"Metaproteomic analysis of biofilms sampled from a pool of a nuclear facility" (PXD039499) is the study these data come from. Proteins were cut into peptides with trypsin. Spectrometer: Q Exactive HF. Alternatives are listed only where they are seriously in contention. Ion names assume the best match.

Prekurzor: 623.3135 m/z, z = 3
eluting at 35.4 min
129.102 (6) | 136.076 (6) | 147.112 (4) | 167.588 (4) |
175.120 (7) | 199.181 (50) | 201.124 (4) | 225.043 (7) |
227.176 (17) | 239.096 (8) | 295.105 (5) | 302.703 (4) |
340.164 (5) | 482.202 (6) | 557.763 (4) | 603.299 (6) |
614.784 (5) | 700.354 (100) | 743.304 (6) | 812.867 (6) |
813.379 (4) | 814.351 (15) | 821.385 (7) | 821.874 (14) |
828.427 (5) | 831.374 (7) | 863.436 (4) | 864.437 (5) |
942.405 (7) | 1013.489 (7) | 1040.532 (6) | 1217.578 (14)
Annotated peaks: y1 at 175.120, y4 at 603.299, y5 at 700.354, y6 at 828.427, y8 at 1013.489, y10 at 1217.578, y14 2+ at 821.385, b2 at 227.176, b10 at 1040.532, y14-NH3 2+ at 812.867, a2 at 199.181, internal-QPN at 340.164
Assignment: IITADHGFNAQPNQWR (confidence 90%)
Modifications: none; Molecular formula: C83H122N26O24; Calculated monoisotopic mass: 1866.9125 Da; Precursor error: +3.3 ppm; Backbone bonds with an ion: 7 of 15; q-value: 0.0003; Measured neutral mass: 1866.919 Da